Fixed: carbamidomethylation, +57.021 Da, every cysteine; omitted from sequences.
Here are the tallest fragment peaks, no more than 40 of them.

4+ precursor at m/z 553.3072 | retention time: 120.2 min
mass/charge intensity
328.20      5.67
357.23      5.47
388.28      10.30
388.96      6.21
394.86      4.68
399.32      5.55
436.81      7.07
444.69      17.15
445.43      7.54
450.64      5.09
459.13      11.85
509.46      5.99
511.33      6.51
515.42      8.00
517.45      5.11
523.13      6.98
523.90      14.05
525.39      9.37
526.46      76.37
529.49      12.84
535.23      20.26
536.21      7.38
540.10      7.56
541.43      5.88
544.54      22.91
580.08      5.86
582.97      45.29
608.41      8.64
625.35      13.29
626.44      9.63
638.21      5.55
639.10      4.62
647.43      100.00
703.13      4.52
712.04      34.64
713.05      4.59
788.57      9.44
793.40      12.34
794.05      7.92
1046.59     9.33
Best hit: K[Label:13C(6)15N(2)]FNLNYEEIYILNHILR[Label:13C(6)15N(4)]
Reliability: near certain, 99%
Modified residues: a heavy SILAC label on K1 and a heavy SILAC label on R17
Elemental formula: C91[13C]12H158N20[15N]6O27
Calculated monoisotopic mass: 2209.2014 Da
Matched intensity: 65%
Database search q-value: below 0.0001
From protein: HTH-type transcriptional regulator SarR (sarR, Q7A2M3)
Organism: Staphylococcus aureus
Precursor neutral mass: 2209.200 Da
Fragment annotation:
388.28 y6²⁺
394.86 b6²⁺
459.13 b7²⁺
511.33 b4
523.90 b8²⁺
526.46 y8²⁺
529.49 y12³⁺
582.97 y9²⁺
608.41 b5-NH3
625.35 b5
647.43 y10²⁺
703.13 y11-H2O²⁺
712.04 y11²⁺
788.57 b6
793.40 y12²⁺
1046.59 b8

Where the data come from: Sample origin: Staphylococcus aureus subsp. aureus str. Newman. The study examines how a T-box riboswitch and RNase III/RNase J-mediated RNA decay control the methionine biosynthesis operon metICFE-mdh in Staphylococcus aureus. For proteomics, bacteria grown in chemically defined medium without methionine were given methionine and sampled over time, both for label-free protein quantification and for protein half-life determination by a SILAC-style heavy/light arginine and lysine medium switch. Digestion of the proteins employed trypsin. Precursors were fragmented using CID. MS2 resolution: low (0.5 m/z tolerance).